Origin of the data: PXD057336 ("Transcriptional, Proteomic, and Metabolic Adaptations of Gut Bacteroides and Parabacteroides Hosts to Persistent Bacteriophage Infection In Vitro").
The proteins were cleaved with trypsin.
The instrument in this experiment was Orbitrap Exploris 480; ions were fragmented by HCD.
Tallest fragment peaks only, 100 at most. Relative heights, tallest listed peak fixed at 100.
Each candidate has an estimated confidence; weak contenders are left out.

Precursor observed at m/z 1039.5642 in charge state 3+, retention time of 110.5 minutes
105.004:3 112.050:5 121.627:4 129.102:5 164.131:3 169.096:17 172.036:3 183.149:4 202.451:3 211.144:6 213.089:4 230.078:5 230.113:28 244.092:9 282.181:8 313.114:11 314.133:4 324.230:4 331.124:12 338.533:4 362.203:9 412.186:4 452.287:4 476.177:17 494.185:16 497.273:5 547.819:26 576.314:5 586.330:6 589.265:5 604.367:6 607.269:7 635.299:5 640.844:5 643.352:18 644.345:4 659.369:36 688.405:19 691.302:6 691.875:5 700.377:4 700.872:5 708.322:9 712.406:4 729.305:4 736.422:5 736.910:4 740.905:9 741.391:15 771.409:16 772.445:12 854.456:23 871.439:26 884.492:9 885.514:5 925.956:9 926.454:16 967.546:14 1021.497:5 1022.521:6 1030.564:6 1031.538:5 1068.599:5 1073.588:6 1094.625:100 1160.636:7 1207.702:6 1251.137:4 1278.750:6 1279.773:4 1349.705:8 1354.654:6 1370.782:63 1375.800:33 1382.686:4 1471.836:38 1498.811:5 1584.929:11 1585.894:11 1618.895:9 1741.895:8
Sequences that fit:
#1 IPSVSEAGIITTETVNEPAIPLIQGPVQSR (probable, 90%)
Modified residues: none; Chemical formula: C137H230N36O46; Cleavages seen: 13 of 29; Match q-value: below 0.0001; Precursor neutral mass: 3115.671 Da
Peak labels: 183.149 = a2; 211.144 = b2; 282.181 = internal-PAI; 324.230 = internal-IPL; 452.287 = internal-PLIQ; 547.819 = y10++; 586.330 = y5; 604.367 = y11++; 643.352 = y6; 688.405 = y13++; 771.409 = y7; 854.456 = b9; 884.492 = y8; 967.546 = b10; 1068.599 = b11; 1094.625 = y10; 1207.702 = y11; 1278.750 = y12; 1375.800 = y13; 1498.811 = b15; 1618.895 = y15; 1741.895 = b17
Another precursor seems to contribute: DNTYITPLSTSILPSITNK, charge 2, m/z 1039.56; its peaks: 230.078 = b2; 331.124 = b3; 362.203 = y3; 494.185 = b4; 607.269 = b5; 659.369 = y6; 708.322 = b6; 1370.782 = y13; 1471.836 = y14; 1584.929 = y15